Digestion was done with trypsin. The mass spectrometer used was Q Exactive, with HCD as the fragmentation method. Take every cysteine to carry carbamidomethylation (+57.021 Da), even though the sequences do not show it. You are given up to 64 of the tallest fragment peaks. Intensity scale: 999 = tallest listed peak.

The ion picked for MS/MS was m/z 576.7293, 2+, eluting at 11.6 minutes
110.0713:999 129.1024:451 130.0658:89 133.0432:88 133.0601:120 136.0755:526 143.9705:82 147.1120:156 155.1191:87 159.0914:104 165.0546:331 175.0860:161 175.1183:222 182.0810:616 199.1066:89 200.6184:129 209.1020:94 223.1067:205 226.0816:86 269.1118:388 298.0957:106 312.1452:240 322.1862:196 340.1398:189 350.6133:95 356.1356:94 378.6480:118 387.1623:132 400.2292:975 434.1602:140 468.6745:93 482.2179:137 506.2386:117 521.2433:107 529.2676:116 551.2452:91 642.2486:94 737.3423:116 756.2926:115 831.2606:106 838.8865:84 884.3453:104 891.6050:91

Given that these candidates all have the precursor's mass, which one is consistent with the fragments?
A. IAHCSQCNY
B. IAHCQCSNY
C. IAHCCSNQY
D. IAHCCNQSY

Choose D, IAHCCNQSY. b and y ion matches: 4 for A, 4 for B, 5 for C and 9 for D.

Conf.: almost certain
Assignments:
mz,ion
110.07,immonium H
133.04,immonium C(cam)
136.08,immonium Y
182.08,y1+
209.10,int. AH
269.11,y2+
298.10,int. HC
322.19,b3+
378.65,b6++
434.16,b7-NH3++
482.22,b4+
642.25,b5+
756.29,b6+
831.26,y6+
884.35,b7+